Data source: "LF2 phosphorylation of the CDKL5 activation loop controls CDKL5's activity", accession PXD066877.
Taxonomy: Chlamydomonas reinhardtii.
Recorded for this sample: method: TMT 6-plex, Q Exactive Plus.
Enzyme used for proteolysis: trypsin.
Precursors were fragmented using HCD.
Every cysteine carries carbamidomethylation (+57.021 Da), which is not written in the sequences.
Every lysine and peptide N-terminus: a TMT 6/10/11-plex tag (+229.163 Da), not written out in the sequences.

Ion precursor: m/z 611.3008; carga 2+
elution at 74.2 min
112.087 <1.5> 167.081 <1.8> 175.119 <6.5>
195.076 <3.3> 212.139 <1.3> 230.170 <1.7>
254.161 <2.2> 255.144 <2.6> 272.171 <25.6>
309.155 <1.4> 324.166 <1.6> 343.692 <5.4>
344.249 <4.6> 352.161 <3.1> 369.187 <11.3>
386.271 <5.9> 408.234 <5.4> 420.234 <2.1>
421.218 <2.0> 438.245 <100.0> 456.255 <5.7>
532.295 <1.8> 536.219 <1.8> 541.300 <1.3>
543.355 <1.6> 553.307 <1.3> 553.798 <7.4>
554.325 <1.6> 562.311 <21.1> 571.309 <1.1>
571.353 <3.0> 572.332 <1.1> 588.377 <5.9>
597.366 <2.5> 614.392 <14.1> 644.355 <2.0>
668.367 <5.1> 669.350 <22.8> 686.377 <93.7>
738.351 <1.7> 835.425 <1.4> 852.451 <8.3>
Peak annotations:
175.119	y1
272.171	y2
536.219	y4
386.271	b1
571.353	b4
686.377	b5
343.692	b5++
254.161	y2-H2O
255.144	y2-NH3
438.245	y4-H3PO4
738.351	y8-H3PO4
554.325	b4-NH3
668.367	b5-H2O
669.350	b5-NH3
852.451	b7-H3PO4
543.355	a4
562.311	parent-H3PO4++
112.087	Imm-R-NH3
230.170	cleaved tag
Shortlist:
#1 RGGADPS[Phospho]PR (prob. 0.99)
Modifications: phosphorylation on S7
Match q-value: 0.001
From protein: Protein kinase domain-containing protein (CHLRE_10g434500v5, A0A2K3DA31)
Protein positions: 1064-1072
Protein's organism: Chlamydomonas reinhardtii
Residues the ladder does not order: G2-A4, P6-S7